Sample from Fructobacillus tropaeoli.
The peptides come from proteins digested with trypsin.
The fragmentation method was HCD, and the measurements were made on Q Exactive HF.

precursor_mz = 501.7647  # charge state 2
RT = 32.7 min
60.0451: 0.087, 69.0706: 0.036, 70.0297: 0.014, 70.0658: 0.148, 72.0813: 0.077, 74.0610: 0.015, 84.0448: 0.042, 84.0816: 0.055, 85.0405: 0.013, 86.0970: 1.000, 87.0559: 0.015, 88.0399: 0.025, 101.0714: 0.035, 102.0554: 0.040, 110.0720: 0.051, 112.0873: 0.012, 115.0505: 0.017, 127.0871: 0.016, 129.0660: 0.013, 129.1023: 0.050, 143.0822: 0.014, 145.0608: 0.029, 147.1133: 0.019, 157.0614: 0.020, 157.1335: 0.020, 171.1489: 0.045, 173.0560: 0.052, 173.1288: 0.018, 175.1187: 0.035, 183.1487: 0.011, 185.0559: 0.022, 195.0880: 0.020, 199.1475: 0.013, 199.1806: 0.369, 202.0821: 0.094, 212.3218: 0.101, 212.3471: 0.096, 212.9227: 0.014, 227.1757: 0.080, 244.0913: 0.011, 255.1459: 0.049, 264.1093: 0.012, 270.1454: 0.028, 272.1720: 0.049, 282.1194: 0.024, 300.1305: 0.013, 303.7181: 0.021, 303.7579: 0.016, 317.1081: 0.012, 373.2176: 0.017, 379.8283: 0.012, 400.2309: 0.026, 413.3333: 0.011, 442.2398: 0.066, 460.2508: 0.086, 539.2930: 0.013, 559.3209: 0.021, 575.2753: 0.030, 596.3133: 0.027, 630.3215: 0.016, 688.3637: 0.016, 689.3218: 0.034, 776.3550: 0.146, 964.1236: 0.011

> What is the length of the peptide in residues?
It has 9 residues.

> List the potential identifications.
  ILSNDSTPR (99%)

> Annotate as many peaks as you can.
86.10  immonium L/I
199.18  a2
70.07  immonium P
776.36  y7
202.08  SN internal
60.05  immonium S
460.25  y4
227.18  b2
442.24  y4-18
255.15  y2-17
272.17  y2
175.12  y1
689.32  y6
575.28  y5
88.04  immonium D
373.22  y3
74.06  immonium T
87.06  immonium N
317.11  SND internal
112.09  immonium R-17

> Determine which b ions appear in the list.
b2.

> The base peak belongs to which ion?
The ion observed at m/z 86.0970 is immonium L/I. It represents the immonium ion of leucine or isoleucine.

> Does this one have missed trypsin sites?
None.

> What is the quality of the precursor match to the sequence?
The calculated m/z is 501.7644, so the error is +0.7 ppm.